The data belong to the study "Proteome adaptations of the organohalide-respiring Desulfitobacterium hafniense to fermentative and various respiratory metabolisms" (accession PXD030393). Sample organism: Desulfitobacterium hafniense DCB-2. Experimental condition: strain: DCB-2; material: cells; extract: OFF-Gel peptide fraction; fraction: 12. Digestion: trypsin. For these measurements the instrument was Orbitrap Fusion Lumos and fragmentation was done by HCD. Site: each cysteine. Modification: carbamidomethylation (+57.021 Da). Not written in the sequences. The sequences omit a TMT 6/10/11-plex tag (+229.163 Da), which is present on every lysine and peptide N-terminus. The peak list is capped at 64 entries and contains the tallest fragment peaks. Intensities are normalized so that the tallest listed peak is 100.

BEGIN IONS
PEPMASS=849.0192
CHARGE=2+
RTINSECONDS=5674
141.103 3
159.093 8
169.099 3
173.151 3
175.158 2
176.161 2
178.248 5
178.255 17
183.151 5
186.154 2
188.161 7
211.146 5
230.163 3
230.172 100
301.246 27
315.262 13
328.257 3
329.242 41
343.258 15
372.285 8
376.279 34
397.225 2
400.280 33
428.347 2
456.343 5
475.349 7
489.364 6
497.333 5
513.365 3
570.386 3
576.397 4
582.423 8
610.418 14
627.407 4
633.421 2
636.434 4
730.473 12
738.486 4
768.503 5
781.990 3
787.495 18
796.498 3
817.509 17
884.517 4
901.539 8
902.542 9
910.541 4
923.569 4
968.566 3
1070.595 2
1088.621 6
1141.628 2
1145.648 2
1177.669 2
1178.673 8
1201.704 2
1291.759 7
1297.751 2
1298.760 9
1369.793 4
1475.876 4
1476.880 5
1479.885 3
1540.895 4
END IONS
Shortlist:
  VAPLWNGPGTVK 99%
Elemental formula: C74[13C]8H131N17[15N]2O19 | Calculated mass: 1696.0078 Da | Explained intensity: 65% | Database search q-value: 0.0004 | Protein match: Baseplate J family protein (Dhaf_4812, B8FZ55) | Residues: 207-218 | Taxon: Desulfitobacterium hafniense | Residues whose order the peaks leave open: none
Peak assignments:
m/z 376.279: y1
m/z 475.349: y2
m/z 576.397: y3
m/z 633.421: y4
m/z 730.473: y5
m/z 787.495: y6
m/z 901.539: y7
m/z 1297.751: y10
m/z 329.242: b1
m/z 400.280: b2
m/z 497.333: b3
m/z 610.418: b4
m/z 796.498: b5
m/z 910.541: b6
m/z 884.517: y7-NH3
m/z 1070.595: y8-NH3
m/z 301.246: a1
m/z 372.285: a2
m/z 582.423: a4
m/z 768.503: a5
m/z 141.103: internal-AP-CO
m/z 169.099: internal-AP
m/z 183.151: internal-PL-CO
m/z 211.146: internal-PL
m/z 397.225: internal-PLW
m/z 159.093: imm. W
m/z 230.172: tag ion